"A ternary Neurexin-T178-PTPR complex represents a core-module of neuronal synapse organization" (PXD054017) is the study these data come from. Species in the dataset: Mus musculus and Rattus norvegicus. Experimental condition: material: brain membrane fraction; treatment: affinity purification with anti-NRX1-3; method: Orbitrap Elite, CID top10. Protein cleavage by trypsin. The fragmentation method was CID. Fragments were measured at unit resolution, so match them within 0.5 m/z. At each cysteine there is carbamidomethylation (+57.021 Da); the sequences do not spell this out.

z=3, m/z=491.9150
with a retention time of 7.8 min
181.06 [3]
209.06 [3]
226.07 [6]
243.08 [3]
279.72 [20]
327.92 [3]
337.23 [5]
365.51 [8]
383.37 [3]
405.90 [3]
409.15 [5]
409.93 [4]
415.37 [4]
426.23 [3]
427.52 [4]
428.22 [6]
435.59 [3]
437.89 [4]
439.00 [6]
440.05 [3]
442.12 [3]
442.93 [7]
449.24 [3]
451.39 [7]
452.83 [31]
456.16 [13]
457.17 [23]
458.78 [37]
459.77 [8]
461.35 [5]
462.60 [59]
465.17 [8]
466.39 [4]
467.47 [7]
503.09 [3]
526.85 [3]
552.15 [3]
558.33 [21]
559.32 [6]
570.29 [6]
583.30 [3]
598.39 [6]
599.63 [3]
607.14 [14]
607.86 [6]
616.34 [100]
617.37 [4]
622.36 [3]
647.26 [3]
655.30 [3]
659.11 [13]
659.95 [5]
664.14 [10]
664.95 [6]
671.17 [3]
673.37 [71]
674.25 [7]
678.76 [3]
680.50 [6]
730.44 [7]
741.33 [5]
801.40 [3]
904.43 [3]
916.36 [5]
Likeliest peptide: KNPTESSGN[+0.9840]TGRPK - 0.98
Modifications: deamidation on N9
Molecular formula: C59H100N20O24
Theoretical neutral mass: 1472.7219 Da
Marked peaks: 243.08 -> b2; 279.72 -> y5++; 365.51 -> y7++; 452.83 -> y9++; 457.17 -> y4; 458.78 -> b9++; 558.33 -> y5; 559.32 -> y5 iso1; 570.29 -> b5; 664.14 -> b13++ or y13-H2O++; 673.37 -> y6; 674.25 -> y6 iso1; 730.44 -> y7; 801.40 -> b8; 904.43 -> y9; 916.36 -> b9